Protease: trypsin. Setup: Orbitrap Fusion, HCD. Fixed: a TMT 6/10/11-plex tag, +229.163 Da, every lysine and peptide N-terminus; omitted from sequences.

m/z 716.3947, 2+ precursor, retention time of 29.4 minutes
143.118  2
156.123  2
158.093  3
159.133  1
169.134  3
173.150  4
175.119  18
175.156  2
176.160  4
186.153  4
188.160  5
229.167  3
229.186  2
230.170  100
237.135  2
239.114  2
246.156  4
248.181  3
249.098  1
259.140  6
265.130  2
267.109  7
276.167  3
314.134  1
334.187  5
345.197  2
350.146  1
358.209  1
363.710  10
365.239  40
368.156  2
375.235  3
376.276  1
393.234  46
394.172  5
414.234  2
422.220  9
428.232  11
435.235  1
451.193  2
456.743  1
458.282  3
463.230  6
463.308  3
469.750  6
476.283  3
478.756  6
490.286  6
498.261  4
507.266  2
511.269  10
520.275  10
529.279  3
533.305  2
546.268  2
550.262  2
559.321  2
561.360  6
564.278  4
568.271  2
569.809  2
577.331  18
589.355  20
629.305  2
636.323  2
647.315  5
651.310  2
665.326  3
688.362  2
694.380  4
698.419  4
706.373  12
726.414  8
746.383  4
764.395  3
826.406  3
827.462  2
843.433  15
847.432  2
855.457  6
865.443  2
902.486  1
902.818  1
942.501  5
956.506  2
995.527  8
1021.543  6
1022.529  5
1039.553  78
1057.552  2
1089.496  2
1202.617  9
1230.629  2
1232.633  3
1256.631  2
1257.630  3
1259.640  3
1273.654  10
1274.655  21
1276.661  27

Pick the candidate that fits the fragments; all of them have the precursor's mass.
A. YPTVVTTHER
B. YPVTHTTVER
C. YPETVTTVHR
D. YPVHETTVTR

(D)
Matches among the b and y ions: 6 for A, 11 for B, 7 for C and 21 for D.

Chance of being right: 99%
Fragment ions: 158.093 (y1-NH3), 175.119 (y1), 230.170 (cleaved tag), 237.135 (int(VH)), 239.114 (int(HE-CO)), 249.098 (int(HE-H2O)), 259.140 (y2-NH3), 267.109 (int(HE)), 276.167 (y2), 334.187 (int(PVH)), 350.146 (int(HET-H2O)), 358.209 (y3-NH3), 365.239 (a1), 368.156 (int(HET)), 375.235 (y3), 393.234 (b1), 422.220 (y7++), 428.232 (b5++), 463.230 (int(PVHE)), 469.750 (b6-H2O++), 476.283 (y4), 478.756 (b6++), 490.286 (b2), 520.275 (y9++), 529.279 (b7++), 559.321 (y5-H2O), 561.360 (a3), 564.278 (int(PVHET)), 569.809 (b8-H2O++), 577.331 (y5), 589.355 (b3), 665.326 (int(PVHETT)), 688.362 (y6-H2O), 698.419 (a4), 706.373 (y6), 726.414 (b4), 826.406 (y7-NH3), 827.462 (a5), 843.433 (y7), 855.457 (b5), 942.501 (y8), 956.506 (b6), 1021.543 (y9-H2O), 1022.529 (y9-NH3), 1039.553 (y9), 1057.552 (b7)